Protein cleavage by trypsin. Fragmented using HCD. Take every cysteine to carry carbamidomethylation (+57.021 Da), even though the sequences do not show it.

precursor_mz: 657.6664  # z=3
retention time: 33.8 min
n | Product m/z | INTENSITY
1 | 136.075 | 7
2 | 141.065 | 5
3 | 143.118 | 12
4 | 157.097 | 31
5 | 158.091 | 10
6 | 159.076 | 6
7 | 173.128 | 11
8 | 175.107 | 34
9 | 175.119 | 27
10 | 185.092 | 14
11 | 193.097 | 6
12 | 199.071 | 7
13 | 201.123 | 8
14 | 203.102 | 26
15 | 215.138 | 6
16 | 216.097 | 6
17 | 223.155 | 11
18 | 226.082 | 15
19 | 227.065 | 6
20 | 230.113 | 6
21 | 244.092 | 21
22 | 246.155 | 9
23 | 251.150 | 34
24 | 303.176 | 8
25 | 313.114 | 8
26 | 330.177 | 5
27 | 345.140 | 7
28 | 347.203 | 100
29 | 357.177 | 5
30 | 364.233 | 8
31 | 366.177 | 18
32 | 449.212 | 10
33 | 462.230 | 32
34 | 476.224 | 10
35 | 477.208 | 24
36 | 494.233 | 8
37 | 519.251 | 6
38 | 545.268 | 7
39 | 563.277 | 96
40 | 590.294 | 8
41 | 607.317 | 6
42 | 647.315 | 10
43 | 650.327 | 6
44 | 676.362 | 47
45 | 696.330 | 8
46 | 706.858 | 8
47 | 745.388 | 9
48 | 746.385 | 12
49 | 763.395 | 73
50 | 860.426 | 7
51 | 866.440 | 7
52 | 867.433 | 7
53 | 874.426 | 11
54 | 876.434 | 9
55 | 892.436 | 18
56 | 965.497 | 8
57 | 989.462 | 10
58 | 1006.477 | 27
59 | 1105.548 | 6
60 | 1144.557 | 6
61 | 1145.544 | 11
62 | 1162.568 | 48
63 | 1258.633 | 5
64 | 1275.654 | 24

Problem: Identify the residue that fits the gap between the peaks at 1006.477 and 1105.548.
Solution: A difference of 99.071 is observed; it matches valine (V), residue mass 99.068.

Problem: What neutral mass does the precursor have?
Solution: The value is 1969.977 Da, the product of (m/z − 1.00728) and 3.

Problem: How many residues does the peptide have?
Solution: 18 residues in total.

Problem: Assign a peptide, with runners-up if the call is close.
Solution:
1. TTQDIHLGVNESLTDTAR 99%

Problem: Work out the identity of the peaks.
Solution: 347.203 y3, 563.277 y5, 763.395 y7, 1162.568 y11, 676.362 y6, 251.150 internal-IH, 175.107 a2, 462.230 y4, 157.097 internal-GV, 1006.477 y9, 175.119 y1, 203.102 b2, 1275.654 y12, 244.092 internal-QD, 366.177 internal-DIH, 892.436 y8, 185.092 b2-H2O, 1145.544 y11-NH3, 173.128 internal-SL-CO, 223.155 internal-IH-CO, 874.426 y8-H2O, 158.091 y1-NH3, 246.155 y2, 745.388 y7-H2O, 876.434 y16-NH3++, 706.858 y13++, 590.294 y16+++, 364.233 internal-IHL, 965.497 b9, 201.123 internal-SL, 696.330 b6, 494.233 internal-QDIH, 345.140 internal-TQD, 866.440 b8, 545.268 y5-H2O, 1144.557 y11-H2O, 1105.548 y10, 230.113 internal-TQ, 216.097 internal-QD-CO, 215.138 internal-LT, 357.177 internal-QDI, 330.177 y3-NH3, 1258.633 y12-NH3